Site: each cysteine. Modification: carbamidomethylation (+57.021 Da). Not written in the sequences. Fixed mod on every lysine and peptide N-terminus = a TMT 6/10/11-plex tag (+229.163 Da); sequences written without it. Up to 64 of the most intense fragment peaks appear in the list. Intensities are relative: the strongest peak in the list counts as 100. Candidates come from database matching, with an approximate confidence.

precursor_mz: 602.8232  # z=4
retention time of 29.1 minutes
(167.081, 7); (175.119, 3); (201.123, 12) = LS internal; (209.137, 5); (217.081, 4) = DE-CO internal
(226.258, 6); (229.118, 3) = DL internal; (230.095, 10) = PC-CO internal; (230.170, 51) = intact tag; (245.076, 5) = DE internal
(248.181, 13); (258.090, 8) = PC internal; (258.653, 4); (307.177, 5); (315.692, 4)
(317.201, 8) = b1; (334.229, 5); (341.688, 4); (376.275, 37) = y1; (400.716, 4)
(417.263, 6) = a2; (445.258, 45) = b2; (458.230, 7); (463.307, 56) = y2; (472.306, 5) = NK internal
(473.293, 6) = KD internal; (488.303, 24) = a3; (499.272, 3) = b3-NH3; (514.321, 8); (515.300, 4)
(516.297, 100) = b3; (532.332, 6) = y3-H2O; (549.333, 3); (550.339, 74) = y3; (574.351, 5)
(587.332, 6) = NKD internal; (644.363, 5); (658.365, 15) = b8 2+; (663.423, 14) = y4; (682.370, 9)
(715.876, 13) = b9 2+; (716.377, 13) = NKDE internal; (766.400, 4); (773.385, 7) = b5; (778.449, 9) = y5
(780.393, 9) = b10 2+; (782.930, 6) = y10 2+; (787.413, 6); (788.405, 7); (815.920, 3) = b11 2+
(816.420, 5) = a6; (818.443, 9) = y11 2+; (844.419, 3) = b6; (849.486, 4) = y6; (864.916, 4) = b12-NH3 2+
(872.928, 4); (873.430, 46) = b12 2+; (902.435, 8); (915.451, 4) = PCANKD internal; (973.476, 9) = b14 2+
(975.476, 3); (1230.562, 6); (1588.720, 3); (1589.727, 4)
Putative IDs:
#1 SQAPCANKDEADLSSK (prob. 99%)
Modified residues: only the fixed ones | Calculated monoisotopic mass: 2407.2622 Da | Matched intensity: 81% | Cleavages seen: 13 of 15 | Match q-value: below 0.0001

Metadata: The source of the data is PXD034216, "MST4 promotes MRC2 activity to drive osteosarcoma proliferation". Sample source (organism): Homo sapiens. The proteins underwent trypsin digestion. Spectra were recorded on Orbitrap Fusion using HCD fragmentation.